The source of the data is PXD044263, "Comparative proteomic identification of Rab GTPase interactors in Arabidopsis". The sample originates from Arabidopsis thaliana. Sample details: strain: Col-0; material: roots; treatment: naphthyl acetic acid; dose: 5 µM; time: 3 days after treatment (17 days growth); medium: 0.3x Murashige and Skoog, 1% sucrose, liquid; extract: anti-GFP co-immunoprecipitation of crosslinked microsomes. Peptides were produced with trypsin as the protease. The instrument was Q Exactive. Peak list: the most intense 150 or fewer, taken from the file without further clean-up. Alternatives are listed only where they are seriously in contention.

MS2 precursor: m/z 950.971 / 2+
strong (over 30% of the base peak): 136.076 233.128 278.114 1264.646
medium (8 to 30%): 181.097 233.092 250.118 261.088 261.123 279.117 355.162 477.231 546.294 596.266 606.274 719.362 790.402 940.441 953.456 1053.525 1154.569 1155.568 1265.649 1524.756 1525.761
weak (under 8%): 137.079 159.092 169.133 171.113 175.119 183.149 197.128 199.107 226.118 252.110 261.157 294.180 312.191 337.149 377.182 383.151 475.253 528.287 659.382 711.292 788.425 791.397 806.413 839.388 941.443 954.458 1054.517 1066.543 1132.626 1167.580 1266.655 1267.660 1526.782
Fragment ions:
- b_2, 278.114
- immonium Y, 136.076
- internal PY-CO, 233.128
- y_11, 1264.646
- y_11 isotope, 1265.649
- b_2-NH3, 261.088
- y_13 isotope, 1525.761
- y_8, 953.456
- y_7, 790.402
- y_13, 1524.756
- b_2 isotope, 279.117
- y_4, 477.231
- y_5, 606.274
- internal PTLYA, 546.294
- internal PY, 261.123
- y_6, 719.362
- a_2, 250.118
- internal PT-H2O, 181.097
- internal PTL-H2O, 294.180
- y_8 isotope, 954.458
- y_9, 1066.543
- y_2, 261.157
- internal VP, 197.128
- y_11 3rd isotope, 1267.660
- internal PTL, 312.191
- y_11 2nd isotope, 1266.655
- internal PT, 199.107
- internal YPTL, 475.253
- immonium Y isotope, 137.079
- y_10, 1167.580
- internal VP-CO, 169.133
- b_3, 377.182
- internal PTLYAI, 659.382
- internal PT-CO, 171.113
Suggested sequence: YNVPYPTLYAIESENK
Est. probability: 99%
Lower-ranked matches: none found
Explained intensity: 74%; Observed mass: 1899.927 Da